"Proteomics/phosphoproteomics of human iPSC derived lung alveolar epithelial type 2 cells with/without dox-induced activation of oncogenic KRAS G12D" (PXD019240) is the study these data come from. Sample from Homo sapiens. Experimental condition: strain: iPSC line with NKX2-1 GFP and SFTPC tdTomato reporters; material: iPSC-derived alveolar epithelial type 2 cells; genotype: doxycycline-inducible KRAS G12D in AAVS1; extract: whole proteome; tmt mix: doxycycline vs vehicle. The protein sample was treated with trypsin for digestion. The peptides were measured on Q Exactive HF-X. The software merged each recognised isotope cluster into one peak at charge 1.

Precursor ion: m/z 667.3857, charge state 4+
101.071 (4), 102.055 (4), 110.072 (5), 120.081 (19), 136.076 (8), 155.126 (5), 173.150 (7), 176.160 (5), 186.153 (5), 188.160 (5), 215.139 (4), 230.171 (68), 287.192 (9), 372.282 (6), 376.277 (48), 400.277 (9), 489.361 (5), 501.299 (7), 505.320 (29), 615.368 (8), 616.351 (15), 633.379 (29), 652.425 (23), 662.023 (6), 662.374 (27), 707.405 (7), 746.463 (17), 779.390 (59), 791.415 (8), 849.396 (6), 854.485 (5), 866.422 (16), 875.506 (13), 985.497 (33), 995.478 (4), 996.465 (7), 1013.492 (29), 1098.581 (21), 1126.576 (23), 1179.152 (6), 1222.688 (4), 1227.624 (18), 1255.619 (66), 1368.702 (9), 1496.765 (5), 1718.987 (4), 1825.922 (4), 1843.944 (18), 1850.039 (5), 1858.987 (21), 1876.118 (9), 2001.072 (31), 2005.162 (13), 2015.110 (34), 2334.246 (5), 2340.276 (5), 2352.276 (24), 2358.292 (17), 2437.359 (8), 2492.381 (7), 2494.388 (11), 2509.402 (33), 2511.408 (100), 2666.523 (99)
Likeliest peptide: [+229.1629]-GLFDEYGSK[+229.1629]K[+229.1629]SDYIK[+229.1629], confident
Calculated monoisotopic mass: 2665.5138 Da
Error: -0.1 ppm
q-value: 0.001
Residues whose order the peaks leave open: Y6-K10, S11-D12
Ion assignments:
precursor	2666.523
whole tag	230.171
y1	376.277
b12	2015.110
b4	662.374
y3	652.425
Imm-F	120.081
y11	2005.162
b2	400.277
y10	1876.118
b1	287.192
b5	791.415
Imm-Y	136.076
y12 3+	707.405
a2	372.282
y2	489.361
y5	854.485
Imm-E	102.055